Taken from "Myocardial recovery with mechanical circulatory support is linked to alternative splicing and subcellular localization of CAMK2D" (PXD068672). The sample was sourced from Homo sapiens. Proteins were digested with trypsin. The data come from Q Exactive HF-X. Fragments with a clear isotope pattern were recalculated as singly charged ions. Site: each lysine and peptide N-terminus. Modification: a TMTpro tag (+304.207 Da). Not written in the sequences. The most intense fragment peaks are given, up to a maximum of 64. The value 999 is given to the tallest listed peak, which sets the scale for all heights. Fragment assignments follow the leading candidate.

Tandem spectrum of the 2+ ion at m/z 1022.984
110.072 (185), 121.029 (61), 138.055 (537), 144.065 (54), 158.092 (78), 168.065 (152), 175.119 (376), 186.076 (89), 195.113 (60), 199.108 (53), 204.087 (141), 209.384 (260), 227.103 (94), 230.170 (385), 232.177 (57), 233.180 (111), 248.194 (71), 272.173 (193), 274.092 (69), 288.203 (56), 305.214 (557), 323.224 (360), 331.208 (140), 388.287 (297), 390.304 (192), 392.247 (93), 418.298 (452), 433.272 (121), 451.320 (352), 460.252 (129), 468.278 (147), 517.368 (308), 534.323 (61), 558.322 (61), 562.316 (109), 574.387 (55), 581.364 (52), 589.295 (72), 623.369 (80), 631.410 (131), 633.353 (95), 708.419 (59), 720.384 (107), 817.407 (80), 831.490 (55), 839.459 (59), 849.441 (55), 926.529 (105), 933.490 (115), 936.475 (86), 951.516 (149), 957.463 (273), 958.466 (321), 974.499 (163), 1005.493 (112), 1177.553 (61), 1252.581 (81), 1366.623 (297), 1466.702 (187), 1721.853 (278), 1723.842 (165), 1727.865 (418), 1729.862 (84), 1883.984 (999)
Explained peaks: 175.119 = y1, 331.208 = y3, 460.252 = y4, 589.295 = y5, 817.407 = y7, 418.298 = b1, 517.368 = b2, 574.387 = b3, 631.410 = b4, 158.092 = y1-NH3, 957.463 = y9-H3PO4, 926.529 = b7-CH4SO, 390.304 = a1, 305.214 = intact tag, 958.466 = y9-H3PO4 isotope
Rank 1: LVGGPM[+15.9949]DAS[+79.9663]VEEEGVR
Estimated probability: 99%
Runners-up: nothing close
Elemental formula: C76[13C]7H139N20[15N]2O33PS | Theoretical neutral mass: 2043.9509 Da | Intensity explained: 29% | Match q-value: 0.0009 | Protein match: Cystatin-C (CST3, P01034) | Taxon: Homo sapiens